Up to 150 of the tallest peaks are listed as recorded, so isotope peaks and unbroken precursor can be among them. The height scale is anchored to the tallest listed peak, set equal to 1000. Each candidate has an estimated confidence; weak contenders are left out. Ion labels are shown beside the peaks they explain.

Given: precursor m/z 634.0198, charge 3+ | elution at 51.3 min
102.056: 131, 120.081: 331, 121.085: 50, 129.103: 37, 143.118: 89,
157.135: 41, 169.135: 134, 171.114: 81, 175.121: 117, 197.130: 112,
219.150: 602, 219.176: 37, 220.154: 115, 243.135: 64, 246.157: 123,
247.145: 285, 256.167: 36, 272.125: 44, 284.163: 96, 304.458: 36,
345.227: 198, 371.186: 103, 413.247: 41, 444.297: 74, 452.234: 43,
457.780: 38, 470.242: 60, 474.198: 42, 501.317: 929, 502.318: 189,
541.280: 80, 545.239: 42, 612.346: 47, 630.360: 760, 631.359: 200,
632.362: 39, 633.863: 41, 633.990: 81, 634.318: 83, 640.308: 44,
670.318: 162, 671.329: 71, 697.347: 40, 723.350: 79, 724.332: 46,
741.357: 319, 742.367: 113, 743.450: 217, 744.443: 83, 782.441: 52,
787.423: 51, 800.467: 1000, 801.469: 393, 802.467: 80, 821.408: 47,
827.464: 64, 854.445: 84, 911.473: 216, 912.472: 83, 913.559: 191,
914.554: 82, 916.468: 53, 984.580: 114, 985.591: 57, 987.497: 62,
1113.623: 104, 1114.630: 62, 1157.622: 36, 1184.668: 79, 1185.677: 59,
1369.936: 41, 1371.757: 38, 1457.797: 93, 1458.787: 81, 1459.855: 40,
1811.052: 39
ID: unidentified
Observed mass: 1899.038 Da

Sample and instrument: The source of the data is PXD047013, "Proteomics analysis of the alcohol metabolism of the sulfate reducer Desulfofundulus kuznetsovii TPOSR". Source species: Desulfofundulus sp. TPOSR. The sample: strain: TPOSR (DSM 110707); genome: GCF_011393055.1; material: cells; treatment: lactate (20 mM) as electron donor; time: mid-exponential phase. The protease used was trypsin. The spectra come from Orbitrap Exploris 480, and fragmentation was by HCD.